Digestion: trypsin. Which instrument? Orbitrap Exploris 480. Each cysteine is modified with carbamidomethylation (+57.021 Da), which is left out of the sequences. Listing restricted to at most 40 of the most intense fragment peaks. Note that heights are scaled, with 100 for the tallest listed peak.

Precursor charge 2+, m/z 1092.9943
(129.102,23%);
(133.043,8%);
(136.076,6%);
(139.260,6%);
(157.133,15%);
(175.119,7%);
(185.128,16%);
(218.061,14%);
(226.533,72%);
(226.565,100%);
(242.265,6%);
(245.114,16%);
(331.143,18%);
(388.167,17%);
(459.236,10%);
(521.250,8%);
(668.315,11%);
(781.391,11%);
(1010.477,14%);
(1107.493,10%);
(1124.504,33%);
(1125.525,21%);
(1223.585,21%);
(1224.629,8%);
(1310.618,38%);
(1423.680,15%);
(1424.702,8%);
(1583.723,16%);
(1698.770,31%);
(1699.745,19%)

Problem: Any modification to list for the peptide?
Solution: None.

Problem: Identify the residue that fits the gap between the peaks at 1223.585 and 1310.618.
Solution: Measured gap 87.033 versus residue mass 87.032: a match to serine (S).

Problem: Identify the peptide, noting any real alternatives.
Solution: CGLGVDCLSVNGGDIFSQMR
Conf.: very high, 99%

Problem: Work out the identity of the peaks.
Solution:
- y1, 175.119
- y4, 521.250
- y5, 668.315
- y6, 781.391
- y9, 1010.477
- y10, 1124.504
- y11, 1223.585
- y12, 1310.618
- y13, 1423.680
- y14, 1583.723
- y15, 1698.770
- b2, 218.061
- b3, 331.143
- b4, 388.167
- y10-NH3, 1107.493
- a1, 133.043

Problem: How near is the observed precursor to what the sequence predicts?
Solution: Error in ppm: -1.0 (calculated m/z 1092.9954).

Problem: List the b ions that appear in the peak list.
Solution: b2, b3 and b4.

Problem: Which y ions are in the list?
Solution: y1, y4, y5, y6, y9, y10, y11, y12, y13, y14 and y15.

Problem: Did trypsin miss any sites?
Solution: Missed sites: 0.